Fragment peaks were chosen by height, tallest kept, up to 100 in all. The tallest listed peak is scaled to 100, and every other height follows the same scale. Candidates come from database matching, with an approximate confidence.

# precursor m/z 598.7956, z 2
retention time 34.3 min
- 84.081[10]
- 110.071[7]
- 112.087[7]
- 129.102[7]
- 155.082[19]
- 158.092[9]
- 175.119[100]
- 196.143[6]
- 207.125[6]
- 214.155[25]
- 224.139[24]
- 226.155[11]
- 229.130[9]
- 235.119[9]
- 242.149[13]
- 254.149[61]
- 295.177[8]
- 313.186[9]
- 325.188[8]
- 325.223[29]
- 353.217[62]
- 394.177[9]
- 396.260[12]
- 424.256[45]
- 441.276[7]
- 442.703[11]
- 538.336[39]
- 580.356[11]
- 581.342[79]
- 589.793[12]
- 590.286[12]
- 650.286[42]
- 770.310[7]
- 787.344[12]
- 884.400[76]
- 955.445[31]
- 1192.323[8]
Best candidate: QLAPHSEQMR (0.99)
Elemental formula: C49H81N17O16S
Share of listed intensity explained: 51%
Backbone bonds with an ion: 5 of 9
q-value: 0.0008
Measured neutral mass: 1195.577 Da
Order taken from the database: Q1-L2, S6-M9
Explained peaks: y1 = 175.119, y5 = 650.286, y6 = 787.344, y6++ = 394.177, y7 = 884.400, y7++ = 442.703, y8 = 955.445, b2 = 242.149, b3 = 313.186, y1-NH3 = 158.092, y6-NH3 = 770.310, b2-H2O = 224.139, b3-H2O = 295.177, a2 = 214.155, precursor-H2O++ = 589.793, precursor-NH3++ = 590.286, internal PH-CO = 207.125, internal PH = 235.119, immonium H = 110.071, immonium R-NH3 = 112.087

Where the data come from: Proteins were digested with trypsin. MS/MS acquired on Q Exactive Plus.